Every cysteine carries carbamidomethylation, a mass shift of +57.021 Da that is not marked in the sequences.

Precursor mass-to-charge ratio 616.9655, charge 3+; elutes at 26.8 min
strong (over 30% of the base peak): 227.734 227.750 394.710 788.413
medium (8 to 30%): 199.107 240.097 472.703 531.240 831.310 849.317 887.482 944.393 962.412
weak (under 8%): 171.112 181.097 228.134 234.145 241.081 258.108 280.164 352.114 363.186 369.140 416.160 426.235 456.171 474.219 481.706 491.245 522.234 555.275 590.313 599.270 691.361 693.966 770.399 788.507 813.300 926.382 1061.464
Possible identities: {"EQESSSGGSLVPTVQESK": "very high, 99%"}
Mods: none; Chemical formula: C75H125N21O33; Matched intensity: 61%; Backbone bonds with an ion: 9 of 17; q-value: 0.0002
Fragment matches: internal PT-CO (171.112), internal PT-H2O (181.097), internal PT (199.107), internal VQ (228.134), y2 (234.145), b2-H2O (240.097), b2-NH3 (241.081), b2 (258.108), y3 (363.186), b3-H2O (369.140), y7++ (394.710), internal PTVQ (426.235), b4-H2O (456.171), y4-NH3 (474.219), y4 (491.245), internal PTVQE (555.275), y5 (590.313), y6 (691.361), y7-H2O (770.399), y7 (788.413), b9-H2O (831.310), b9 (849.317), y8 (887.482), b10-H2O (944.393), b10 (962.412), b11 (1061.464)

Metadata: Digestion protease: trypsin. Ion dissociation was performed by HCD.